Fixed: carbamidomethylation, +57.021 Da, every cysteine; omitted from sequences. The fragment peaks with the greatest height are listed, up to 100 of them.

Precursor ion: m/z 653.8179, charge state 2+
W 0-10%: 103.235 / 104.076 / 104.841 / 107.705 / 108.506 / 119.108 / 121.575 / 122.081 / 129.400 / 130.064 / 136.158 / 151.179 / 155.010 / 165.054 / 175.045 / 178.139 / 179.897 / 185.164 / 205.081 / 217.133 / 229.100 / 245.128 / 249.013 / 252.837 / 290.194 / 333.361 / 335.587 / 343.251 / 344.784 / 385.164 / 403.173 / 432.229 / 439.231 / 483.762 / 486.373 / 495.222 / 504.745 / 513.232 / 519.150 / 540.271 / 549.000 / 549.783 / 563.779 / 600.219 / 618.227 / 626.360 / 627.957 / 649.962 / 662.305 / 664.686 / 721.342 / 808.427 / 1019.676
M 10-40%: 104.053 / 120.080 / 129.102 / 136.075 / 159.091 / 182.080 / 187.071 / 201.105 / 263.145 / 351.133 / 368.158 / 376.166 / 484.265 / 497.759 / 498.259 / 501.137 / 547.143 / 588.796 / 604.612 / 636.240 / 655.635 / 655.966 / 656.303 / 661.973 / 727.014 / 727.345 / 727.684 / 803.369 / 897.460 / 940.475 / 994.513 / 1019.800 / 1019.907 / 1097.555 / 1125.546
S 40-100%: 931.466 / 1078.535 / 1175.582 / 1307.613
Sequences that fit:
1. MPFKSKGYWY, secure, 99%
Modified residues: none
Formula: C65H87N13O14S
Calculated monoisotopic mass: 1305.6216 Da
Precursor mass error: -0.3 ppm
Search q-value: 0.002
From protein: E3 ubiquitin-protein ligase RNFT1 (RNFT1, Q5M7Z0)
Residues: 277-286
Observed mass: 1305.621 Da
Order taken from the database: S5-Y8
Assigned peaks: 1175.58 -> y(9)+; 1078.54 -> y(8)+; 931.47 -> y(7)+; 104.05 -> M immonium; 1125.55 -> b(9)+; 803.37 -> y(6)+; 1097.56 -> a(9)+; 136.08 -> Y immonium; 376.17 -> b(3)+; 120.08 -> F immonium; 159.09 -> W immonium; 201.11 -> a(2)+; 182.08 -> y(1)+; 368.16 -> y(2)+; 229.10 -> b(2)+

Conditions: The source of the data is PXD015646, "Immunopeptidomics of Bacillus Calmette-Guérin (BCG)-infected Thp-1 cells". Sample conditions: organism: Homo sapiens infected with Mycobacterium bovis BCG; strain: THP-1; material: macrophage-like cells (PMA-differentiated); treatment: infection with BCG-GFP; extract: HLA class I-bound peptides (W6/32 immunoprecipitation); fraction: pooled odd HPLC fractions. Undigested sample; no protease applied. The data come from Orbitrap Fusion Lumos.